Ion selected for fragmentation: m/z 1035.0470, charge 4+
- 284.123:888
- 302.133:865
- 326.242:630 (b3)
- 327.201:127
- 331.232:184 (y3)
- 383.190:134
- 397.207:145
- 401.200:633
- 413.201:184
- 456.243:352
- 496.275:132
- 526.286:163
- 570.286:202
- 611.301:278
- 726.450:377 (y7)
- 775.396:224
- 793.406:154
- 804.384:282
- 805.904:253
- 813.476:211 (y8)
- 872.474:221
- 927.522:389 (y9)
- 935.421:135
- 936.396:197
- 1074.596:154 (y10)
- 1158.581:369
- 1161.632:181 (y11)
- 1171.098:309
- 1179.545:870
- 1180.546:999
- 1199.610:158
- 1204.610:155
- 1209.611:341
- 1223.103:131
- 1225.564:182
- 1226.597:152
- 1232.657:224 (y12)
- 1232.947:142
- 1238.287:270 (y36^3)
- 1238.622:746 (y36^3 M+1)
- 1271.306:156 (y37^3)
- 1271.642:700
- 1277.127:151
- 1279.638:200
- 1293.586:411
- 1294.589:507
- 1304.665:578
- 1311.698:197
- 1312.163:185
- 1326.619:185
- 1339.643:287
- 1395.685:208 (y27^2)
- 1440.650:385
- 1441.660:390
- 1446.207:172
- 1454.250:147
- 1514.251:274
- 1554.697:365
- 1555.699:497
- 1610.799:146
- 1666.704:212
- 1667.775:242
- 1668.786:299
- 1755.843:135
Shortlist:
#1 ILVVSSTGQLLHVIGGPESGRQDGDLFEASFNSPQGLAIK (90%)
Modified residues: none
Chemical formula: C183H294N50O59
Calculated mass: 4136.1542 Da
Protein: NHL repeat-containing protein 2 (NHLRC2, A0A671X1Z6)
Residues: 243-282
Organism: Sparus aurata
Precursor neutral mass: 4136.159 Da
Residues the ladder does not order: I1-V3, S5-V13, I14-E28, P34-L37, A38-K40

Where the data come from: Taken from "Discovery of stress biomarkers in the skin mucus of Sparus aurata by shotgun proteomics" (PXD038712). The sample was sourced from Sparus aurata. Recorded for this sample: material: skin mucus; treatment: hypoxia. The sample was digested using trypsin. The measurements were made on Q Exactive.